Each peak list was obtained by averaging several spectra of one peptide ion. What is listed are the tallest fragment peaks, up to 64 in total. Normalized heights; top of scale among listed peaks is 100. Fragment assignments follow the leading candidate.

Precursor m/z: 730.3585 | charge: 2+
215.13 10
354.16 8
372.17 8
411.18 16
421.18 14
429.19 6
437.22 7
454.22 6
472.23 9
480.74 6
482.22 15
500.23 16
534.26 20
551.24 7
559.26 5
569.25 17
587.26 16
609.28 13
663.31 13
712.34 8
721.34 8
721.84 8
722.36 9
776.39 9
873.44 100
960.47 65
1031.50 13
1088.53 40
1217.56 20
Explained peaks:
- y3, 421.18
- y4, 534.26
- y5, 663.31
- y6, 776.39
- y7, 873.44
- y7++, 437.22
- y8, 960.47
- y8++, 480.74
- y9, 1031.50
- y10, 1088.53
- y11, 1217.56
- y11++, 609.28
- b3, 372.17
- b4, 429.19
- b5, 500.23
- b6, 587.26
- b3-H2O, 354.16
- b4-H2O, 411.18
- b5-H2O, 482.22
- b6-H2O, 569.25
- a2, 215.13
- a5, 472.23
- a6, 559.26
- precursor-H2O++, 721.34
- precursor-H2O++ 13C, 721.84
Likeliest peptide: ELEGASPLEIMDR
ID confidence: high, 99%
Calculated mass: 1458.7024 Da
Matched intensity: 94%
Residues whose order the peaks leave open: E1-L2, M11-R13

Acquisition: Taxon: Zea mays. Fragmentation | CID.